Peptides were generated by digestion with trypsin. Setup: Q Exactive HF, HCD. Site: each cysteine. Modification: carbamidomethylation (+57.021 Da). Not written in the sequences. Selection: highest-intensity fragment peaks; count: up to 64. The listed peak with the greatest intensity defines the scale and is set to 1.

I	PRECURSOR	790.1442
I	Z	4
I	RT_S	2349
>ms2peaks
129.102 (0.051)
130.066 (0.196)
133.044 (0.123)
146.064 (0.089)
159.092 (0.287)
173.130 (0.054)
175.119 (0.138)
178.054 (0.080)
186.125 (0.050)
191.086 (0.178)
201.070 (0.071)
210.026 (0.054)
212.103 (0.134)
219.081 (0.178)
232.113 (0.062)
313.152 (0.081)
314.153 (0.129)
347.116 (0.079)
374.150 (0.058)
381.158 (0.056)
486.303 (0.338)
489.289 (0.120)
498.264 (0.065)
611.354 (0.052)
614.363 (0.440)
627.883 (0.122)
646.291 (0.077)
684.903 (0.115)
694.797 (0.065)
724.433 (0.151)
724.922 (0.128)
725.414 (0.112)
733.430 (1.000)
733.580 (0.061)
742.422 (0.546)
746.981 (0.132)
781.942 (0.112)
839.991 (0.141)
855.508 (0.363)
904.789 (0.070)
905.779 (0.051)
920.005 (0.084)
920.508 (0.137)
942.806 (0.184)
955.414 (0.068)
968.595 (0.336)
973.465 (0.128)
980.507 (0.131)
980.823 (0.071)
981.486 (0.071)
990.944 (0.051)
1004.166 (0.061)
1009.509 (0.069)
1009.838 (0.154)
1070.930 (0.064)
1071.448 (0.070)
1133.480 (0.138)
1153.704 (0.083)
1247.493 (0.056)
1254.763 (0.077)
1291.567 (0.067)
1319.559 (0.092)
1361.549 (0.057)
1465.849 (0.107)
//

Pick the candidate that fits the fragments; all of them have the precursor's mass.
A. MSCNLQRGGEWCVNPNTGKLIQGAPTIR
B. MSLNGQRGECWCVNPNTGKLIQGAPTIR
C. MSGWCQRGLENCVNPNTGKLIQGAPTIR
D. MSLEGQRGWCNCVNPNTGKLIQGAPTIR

B
b and y ions matched in the spectrum: 20 for A, 23 for B, 19 for C and 21 for D.

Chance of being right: 0.99
Annotated peaks:
y14^2: 733.430
y7: 742.422
y6: 614.363
y8: 855.508
y4: 486.303
y9: 968.595
imm. W: 159.092
y25^3: 942.806
b2: 219.081
a2: 191.086
y27^3 13C: 1009.838
y14-H2O^2: 724.433
y16^2: 839.991
b10: 1133.480
y1: 175.119
y17^2 13C: 920.508
NP internal: 212.103
y26^3: 980.507
b3-H2O: 314.153
b9: 973.465
y14-NH3^2: 724.922
imm. C(cam): 133.044
y12^2: 627.883
y14^3: 489.289
y13^2: 684.903
y15-NH3^2: 781.942
y14: 1465.849
b11: 1319.559
y17^2: 920.005
y11: 1153.704
PNT internal: 313.152
CW internal: 347.116
y12: 1254.763
b2-H2O: 201.070
y24^3: 904.789
y27^3: 1009.509
a11: 1291.567
CVN internal: 374.150
PNTGKL internal: 611.354
y3-H2O^2: 186.125